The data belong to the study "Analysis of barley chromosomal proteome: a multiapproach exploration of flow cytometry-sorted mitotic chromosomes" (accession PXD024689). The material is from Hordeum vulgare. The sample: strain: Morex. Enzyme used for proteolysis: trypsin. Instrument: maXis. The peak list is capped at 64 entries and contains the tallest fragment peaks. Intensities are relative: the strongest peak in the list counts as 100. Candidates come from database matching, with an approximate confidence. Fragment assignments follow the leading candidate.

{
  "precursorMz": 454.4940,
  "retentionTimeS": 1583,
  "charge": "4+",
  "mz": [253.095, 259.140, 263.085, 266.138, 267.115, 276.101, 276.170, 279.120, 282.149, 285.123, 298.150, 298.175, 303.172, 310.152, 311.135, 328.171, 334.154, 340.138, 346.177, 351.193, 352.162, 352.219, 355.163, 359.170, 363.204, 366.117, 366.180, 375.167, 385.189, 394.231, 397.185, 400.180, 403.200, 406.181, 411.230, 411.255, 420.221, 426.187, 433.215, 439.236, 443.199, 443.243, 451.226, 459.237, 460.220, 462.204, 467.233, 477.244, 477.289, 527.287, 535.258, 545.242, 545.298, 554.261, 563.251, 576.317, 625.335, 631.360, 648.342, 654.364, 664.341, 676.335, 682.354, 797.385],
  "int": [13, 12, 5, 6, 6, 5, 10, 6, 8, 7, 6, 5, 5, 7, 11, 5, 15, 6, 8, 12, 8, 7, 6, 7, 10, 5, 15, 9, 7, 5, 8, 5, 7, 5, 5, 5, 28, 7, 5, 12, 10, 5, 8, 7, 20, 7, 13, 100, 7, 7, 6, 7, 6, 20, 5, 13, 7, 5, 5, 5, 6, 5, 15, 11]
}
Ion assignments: y2+ +TR at 276.170, y3+ +S at 363.204, y4+ +G at 420.221, y5+ +G at 477.244, y6+ +V at 576.317, b3+ +MDK at 375.167, b4+ +S at 462.204, b5+ +T at 563.251, b6+ +I at 676.335, y2-NH3+ at 259.140, y3-NH3+ at 346.177, y4-NH3+ at 403.200, y5-H2O+ at 459.237, y5-NH3+ at 460.220, b5-H2O+ at 545.242, a5+ at 535.258, a6+ at 648.342, internal-HD at 253.095, internal-HDV at 352.162, internal-IHD at 366.180
ID: MDKSTIHDVVLVGGSTR (0.99)
Elemental formula: C76H131N23O26S
Matched intensity: 48%
Bonds covered: 9 of 16
Source protein: Heat shock cognate 70 kDa protein (LOC123453042, A0A8I6YLW7)
Species: Hordeum vulgare
Precursor neutral mass: 1813.947 Da
Order not shown by the fragments: M1-K3, H7-L11, T16-R17